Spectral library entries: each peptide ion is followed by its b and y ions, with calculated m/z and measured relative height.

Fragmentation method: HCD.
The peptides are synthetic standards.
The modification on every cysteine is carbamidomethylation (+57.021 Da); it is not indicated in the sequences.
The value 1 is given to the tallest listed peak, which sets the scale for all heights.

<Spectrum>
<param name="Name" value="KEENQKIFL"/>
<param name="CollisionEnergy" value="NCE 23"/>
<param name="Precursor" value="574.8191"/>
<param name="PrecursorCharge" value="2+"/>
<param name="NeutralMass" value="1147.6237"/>
<MZ>279.170 435.738 509.272 757.384 870.468 1020.536</MZ>
<RelativeIntensity>0.769 0.308 1.000 0.154 0.385 0.077</RelativeIntensity>
<annotation>"y2" "b7++" "b8++" "b6" "b7" "y8"</annotation>
</Spectrum>

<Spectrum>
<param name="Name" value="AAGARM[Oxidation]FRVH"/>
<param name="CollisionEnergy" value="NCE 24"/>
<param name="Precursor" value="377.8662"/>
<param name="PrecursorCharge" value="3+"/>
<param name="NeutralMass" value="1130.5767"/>
<MZ>143.081 156.077 439.227 466.748 488.761 495.259 530.777</MZ>
<RelativeIntensity>0.120 0.070 0.030 0.020 0.010 1.000 0.740</RelativeIntensity>
<annotation>"b2" "y1" "b8++" "y7++" "b9++" "y8++" "y9++"</annotation>
</Spectrum>

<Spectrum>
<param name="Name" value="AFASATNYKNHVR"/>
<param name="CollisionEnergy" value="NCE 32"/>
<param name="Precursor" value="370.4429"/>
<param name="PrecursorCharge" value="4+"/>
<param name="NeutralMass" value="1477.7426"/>
<MZ>175.119 206.127 219.113 263.148 274.187 290.150 327.196 344.518 377.182 397.207 408.727 411.246 465.749 516.273 525.289 551.791 595.307 630.826 653.384 816.448 930.490 1031.538</MZ>
<RelativeIntensity>0.490 0.050 0.410 0.030 0.300 0.030 0.160 0.020 0.010 0.020 0.380 0.400 0.350 0.630 1.000 0.370 0.390 0.050 0.760 0.480 0.270 0.100</RelativeIntensity>
<annotation>"y1" "y3++" "b2" "y4++" "y2" "b3" "y5++" "y8+++" "b4" "y10+++" "y6++" "y3" "y7++" "y8++" "y4" "y9++" "y10++" "y11++" "y5" "y6" "y7" "y8"</annotation>
</Spectrum>

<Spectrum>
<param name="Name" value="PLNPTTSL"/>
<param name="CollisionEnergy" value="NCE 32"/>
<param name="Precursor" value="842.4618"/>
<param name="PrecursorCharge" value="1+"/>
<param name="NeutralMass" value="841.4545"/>
<MZ>132.102 211.144 219.134 320.182 325.187 421.229 422.240 518.282 523.287 624.335 632.325 711.367</MZ>
<RelativeIntensity>0.020 0.360 0.070 0.140 1.000 0.050 0.120 0.990 0.130 0.110 0.180 0.130</RelativeIntensity>
<annotation>"y1" "b2" "y2" "y3" "b3" "y4" "b4" "y5" "b5" "b6" "y6" "b7"</annotation>
</Spectrum>

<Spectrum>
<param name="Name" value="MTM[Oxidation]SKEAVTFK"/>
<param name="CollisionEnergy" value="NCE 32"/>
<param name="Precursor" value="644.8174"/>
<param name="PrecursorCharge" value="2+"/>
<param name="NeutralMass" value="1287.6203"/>
<MZ>147.113 233.095 294.181 380.131 395.229 455.256 467.163 494.297 498.230 528.773 565.334 579.297 694.377 724.300 795.338 822.472 894.406 909.504 995.454 1056.539 1142.522 1157.587</MZ>
<RelativeIntensity>0.880 0.320 0.640 0.100 0.560 0.060 0.080 0.160 0.080 0.720 0.300 1.000 0.520 0.120 0.100 0.280 0.180 0.720 0.100 0.260 0.080 0.100</RelativeIntensity>
<annotation>"y1" "b2" "y2" "b3" "y3" "y8++" "b4" "y4" "b9++" "y9++" "y5" "y10++" "y6" "b6" "b7" "y7" "b8" "y8" "b9" "y9" "b10" "y10"</annotation>
</Spectrum>

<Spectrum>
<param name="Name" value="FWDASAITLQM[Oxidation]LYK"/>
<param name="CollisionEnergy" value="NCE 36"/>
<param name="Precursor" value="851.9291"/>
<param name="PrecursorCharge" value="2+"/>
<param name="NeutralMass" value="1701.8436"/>
<MZ>147.113 310.176 334.155 423.260 449.182 520.219 570.296 678.288 698.354 778.395 811.438 912.486 1025.570 1096.607 1183.639 1254.676 1369.703</MZ>
<RelativeIntensity>0.290 0.330 0.680 0.270 1.000 0.130 0.290 0.040 0.240 0.020 0.190 0.350 0.190 0.120 0.100 0.110 0.080</RelativeIntensity>
<annotation>"y1" "y2" "b2" "y3" "b3" "b4" "y4" "b6" "y5" "y13++" "y6" "y7" "y8" "y9" "y10" "y11" "y12"</annotation>
</Spectrum>

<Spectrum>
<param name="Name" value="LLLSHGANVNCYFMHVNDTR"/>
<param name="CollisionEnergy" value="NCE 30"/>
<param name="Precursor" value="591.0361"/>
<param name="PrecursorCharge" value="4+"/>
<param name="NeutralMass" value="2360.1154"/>
<MZ>175.119 227.175 276.167 371.186 391.194 403.730 436.706 505.237 510.240 591.772 604.305 645.618 671.787 674.628 692.409 712.323 728.808 741.364 750.018 806.452 835.364 872.404 879.416 899.393 905.520 1019.473</MZ>
<RelativeIntensity>0.070 0.220 1.000 0.140 0.010 0.020 0.070 0.140 0.120 0.190 0.200 0.220 0.120 0.170 0.050 0.300 0.200 0.270 0.150 0.240 0.050 0.190 0.020 0.150 0.070 0.170</RelativeIntensity>
<annotation>"y1" "b2" "y2" "y6++" "y3" "b8++" "y7++" "y4" "y8++" "y9++" "y5" "y16+++" "y10++" "y17+++" "b7" "y18+++" "y11++" "y6" "y19+++" "b8" "y13++" "y7" "b15++" "y15++" "b9" "y8"</annotation>
</Spectrum>

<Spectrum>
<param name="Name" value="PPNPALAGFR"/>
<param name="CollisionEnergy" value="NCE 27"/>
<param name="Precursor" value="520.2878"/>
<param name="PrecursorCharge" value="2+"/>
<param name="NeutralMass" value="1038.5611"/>
<MZ>175.119 195.113 309.156 366.214 379.209 406.208 423.235 450.246 471.761 477.246 563.330 590.330 634.367 661.367 718.388 731.420 845.463 865.457 942.516</MZ>
<RelativeIntensity>0.080 0.080 0.290 0.240 0.090 0.110 0.140 0.170 0.880 0.030 0.140 0.030 0.080 0.030 0.030 1.000 0.280 0.030 0.340</RelativeIntensity>
<annotation>"y1" "b2" "b3" "y7++" "y3" "b4" "y8++" "y4" "y9++" "b5" "y5" "b6" "y6" "b7" "b8" "y7" "y8" "b9" "y9"</annotation>
</Spectrum>

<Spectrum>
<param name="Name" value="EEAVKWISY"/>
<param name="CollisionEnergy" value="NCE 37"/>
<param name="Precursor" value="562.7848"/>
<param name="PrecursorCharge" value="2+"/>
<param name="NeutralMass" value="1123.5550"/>
<MZ>182.081 259.092 269.113 330.130 382.197 429.198 557.293 568.277 696.372 743.372 795.440 856.456 866.477</MZ>
<RelativeIntensity>1.000 0.190 0.540 0.150 0.010 0.050 0.010 0.020 0.140 0.080 0.020 0.020 0.010</RelativeIntensity>
<annotation>"y1" "b2" "y2" "b3" "y3" "b4" "b5" "y4" "y5" "b6" "y6" "b7" "y7"</annotation>
</Spectrum>

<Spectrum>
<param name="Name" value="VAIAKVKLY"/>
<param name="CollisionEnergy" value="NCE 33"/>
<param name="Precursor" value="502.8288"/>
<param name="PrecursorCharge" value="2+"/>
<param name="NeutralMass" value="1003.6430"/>
<MZ>171.113 182.081 284.197 295.165 325.715 355.234 361.234 412.292 417.776 423.260 453.295 483.329 582.397 650.424 710.492 721.461 823.576 834.545 905.582</MZ>
<RelativeIntensity>0.880 0.470 0.260 0.240 0.080 0.110 0.220 0.400 0.780 0.410 0.810 0.220 0.230 0.480 0.080 1.000 0.150 0.520 0.270</RelativeIntensity>
<annotation>"b2" "y1" "b3" "y2" "y5++" "b4" "y6++" "b8++" "y7++" "y3" "y8++" "b5" "b6" "y5" "b7" "y6" "b8" "y7" "y8"</annotation>
</Spectrum>

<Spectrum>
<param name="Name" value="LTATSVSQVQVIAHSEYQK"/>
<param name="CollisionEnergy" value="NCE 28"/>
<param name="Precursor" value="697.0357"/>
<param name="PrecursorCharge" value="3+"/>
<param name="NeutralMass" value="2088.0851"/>
<MZ>147.113 215.139 275.171 387.224 438.235 474.256 488.248 537.783 567.277 573.324 601.812 651.346 654.309 715.375 758.891 791.368 808.426 851.942 862.405 887.483 902.465 907.968 937.984 975.489 988.508 1074.558 1202.616 1301.685 1516.775</MZ>
<RelativeIntensity>0.060 0.430 0.040 0.060 0.100 0.020 0.090 0.010 0.020 0.020 0.040 0.080 0.090 0.100 0.740 0.150 0.320 0.650 0.220 0.100 0.620 0.010 1.000 0.190 0.290 0.110 0.170 0.050 0.040</RelativeIntensity>
<annotation>"y1" "b2" "y2" "b4" "y3" "b5" "y8++" "y9++" "y4" "b6" "y10++" "y11++" "y5" "y12++" "y13++" "y6" "y14++" "y15++" "y7" "b9" "y16++" "b17++" "y17++" "y8" "y18++" "y9" "y10" "y11" "y13"</annotation>
</Spectrum>

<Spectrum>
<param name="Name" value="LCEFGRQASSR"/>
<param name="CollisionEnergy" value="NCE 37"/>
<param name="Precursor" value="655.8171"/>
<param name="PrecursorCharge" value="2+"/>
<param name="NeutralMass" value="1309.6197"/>
<MZ>175.119 262.151 274.122 349.183 382.181 403.165 420.220 454.738 519.260 548.279 550.233 599.275 763.356 962.451 1136.515</MZ>
<RelativeIntensity>0.812 0.125 0.688 0.250 0.125 0.312 0.250 1.000 0.188 0.438 0.062 0.312 0.188 0.062 0.188</RelativeIntensity>
<annotation>"y1" "y2" "b2" "y3" "b6++" "b3" "y4" "y8++" "y9++" "y5" "b4" "y10++" "b6" "b8" "b10"</annotation>
</Spectrum>

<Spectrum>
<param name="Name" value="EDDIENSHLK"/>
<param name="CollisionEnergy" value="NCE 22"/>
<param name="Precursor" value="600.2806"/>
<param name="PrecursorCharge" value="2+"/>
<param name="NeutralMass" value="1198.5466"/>
<MZ>360.104 478.246 598.331 727.373 840.457 955.484</MZ>
<RelativeIntensity>0.400 0.600 0.400 1.000 0.200 0.400</RelativeIntensity>
<annotation>"b3" "y8++" "y5" "y6" "y7" "y8"</annotation>
</Spectrum>